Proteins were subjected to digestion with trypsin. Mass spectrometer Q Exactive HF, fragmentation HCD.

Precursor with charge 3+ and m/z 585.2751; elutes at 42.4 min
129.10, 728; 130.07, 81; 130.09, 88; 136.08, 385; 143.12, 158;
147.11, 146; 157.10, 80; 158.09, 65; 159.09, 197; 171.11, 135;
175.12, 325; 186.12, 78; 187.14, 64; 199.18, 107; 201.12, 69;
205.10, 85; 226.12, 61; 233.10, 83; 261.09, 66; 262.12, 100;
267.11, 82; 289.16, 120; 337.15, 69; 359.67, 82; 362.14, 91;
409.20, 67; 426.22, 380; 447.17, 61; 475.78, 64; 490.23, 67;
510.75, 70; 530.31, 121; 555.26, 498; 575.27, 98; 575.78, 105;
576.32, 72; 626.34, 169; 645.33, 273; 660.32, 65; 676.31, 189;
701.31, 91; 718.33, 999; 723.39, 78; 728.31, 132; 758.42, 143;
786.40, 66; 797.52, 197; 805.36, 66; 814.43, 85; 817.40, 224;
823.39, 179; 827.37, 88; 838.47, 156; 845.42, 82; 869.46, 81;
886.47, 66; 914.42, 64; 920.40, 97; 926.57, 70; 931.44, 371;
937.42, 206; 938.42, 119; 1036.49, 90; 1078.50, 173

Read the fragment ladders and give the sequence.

The precursor has m/z 585.2751 and charge 3+, which gives a neutral mass of 1752.803 Da.

Reading the y ions from the C-terminus, with water plus a proton (19.018) as the start:
y1 175.12: +156.10 = R
y2 289.16: +114.04 = N
y3 426.22: +137.06 = H
y4 555.26: +129.04 = E
y5 718.33: +163.07 = Y
y6 817.40: +99.07 = V
y7 931.44: +114.04 = N
y8 1078.50: +147.06 = F
The last y ion falls 675.31 short of MH+, which corresponds to an unassigned stretch

From a start of one proton (1.007), the b ions read from the N-terminal end:
b? 490.23: +489.22 = an unassigned stretch
b? 676.31: +186.08 = W
b? 823.39: +147.08 = F
b? 937.42: +114.03 = N
b? 1036.49: +99.07 = V

From these steps alone: [489.22 Da]WFNVYEHNR.

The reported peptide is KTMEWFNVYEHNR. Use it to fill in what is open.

KTME weighs 489.226, for the gap of 489.22.
Peptide mass: 1752.804 Da (calculated).

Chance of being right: 99%
Fragment assignments:
* 136.08 = imm(Y)
* 158.09 = y1-NH3
* 159.09 = imm(W)
* 175.12 = y1
* 205.10 = y3-NH3++
* 233.10 = internal TM
* 261.09 = internal ME
* 262.12 = internal FN
* 267.11 = internal EH
* 289.16 = y2
* 359.67 = y5++
* 362.14 = internal TME
* 409.20 = y6++
* 426.22 = y3
* 447.17 = internal MEW
* 490.23 = b4
* 555.26 = y4
* 676.31 = b5
* 718.33 = y5
* 805.36 = b6-H2O
* 817.40 = y6
* 823.39 = b6
* 914.42 = y7-NH3
* 920.40 = b7-NH3
* 931.44 = y7
* 937.42 = b7
* 1036.49 = b8
* 1078.50 = y8